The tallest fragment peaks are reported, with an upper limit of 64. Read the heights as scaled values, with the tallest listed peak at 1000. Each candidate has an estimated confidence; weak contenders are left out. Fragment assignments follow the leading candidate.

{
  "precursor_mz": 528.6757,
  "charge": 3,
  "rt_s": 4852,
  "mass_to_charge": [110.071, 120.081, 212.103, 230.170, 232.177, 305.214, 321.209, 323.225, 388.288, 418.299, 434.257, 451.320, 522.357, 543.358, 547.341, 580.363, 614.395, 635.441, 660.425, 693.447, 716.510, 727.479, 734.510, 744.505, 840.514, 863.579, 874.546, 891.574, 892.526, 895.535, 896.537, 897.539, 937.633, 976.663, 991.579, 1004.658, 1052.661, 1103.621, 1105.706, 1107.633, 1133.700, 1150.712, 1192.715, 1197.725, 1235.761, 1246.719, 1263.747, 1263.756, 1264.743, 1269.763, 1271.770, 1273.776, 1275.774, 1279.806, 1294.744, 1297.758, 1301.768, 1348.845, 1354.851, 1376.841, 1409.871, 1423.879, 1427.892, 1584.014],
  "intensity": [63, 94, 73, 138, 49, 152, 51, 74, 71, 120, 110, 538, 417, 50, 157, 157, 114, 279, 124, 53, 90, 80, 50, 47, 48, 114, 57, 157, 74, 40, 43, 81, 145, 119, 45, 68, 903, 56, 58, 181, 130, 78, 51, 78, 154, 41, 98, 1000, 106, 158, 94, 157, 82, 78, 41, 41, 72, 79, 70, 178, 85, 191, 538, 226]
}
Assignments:
m/z 451.320: y1
m/z 580.363: y2
m/z 693.447: y3
m/z 840.514: y4
m/z 744.505: b4
m/z 891.574: b5
m/z 1004.658: b6
m/z 1133.700: b7
m/z 543.358: b2-NH3
m/z 614.395: b3-NH3
m/z 727.479: b4-NH3
m/z 874.546: b5-NH3
m/z 716.510: a4
m/z 863.579: a5
m/z 976.663: a6
m/z 1105.706: a7
m/z 1584.014: precursor
m/z 120.081: imm F
m/z 305.214: cleaved tag
Leading candidate: (tmtpro)-RVAIFIEK(tmtpro)
Probability correct: 0.99
Other contenders: none close
Precursor mass error: -0.2 ppm; Matched intensity: 26%; Source protein: Protein RCC2 (Rcc2, Q8BK67); Location: 309-316; Taxon: Mus musculus

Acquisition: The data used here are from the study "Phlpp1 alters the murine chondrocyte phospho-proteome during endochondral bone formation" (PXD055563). Taxonomy: Mus musculus. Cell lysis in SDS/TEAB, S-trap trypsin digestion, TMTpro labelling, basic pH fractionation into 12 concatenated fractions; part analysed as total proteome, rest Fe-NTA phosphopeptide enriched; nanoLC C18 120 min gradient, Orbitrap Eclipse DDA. Conditions of this sample: material: chondrocytes; extract: total protein (unenriched); fraction: 07. The protease used was trypsin.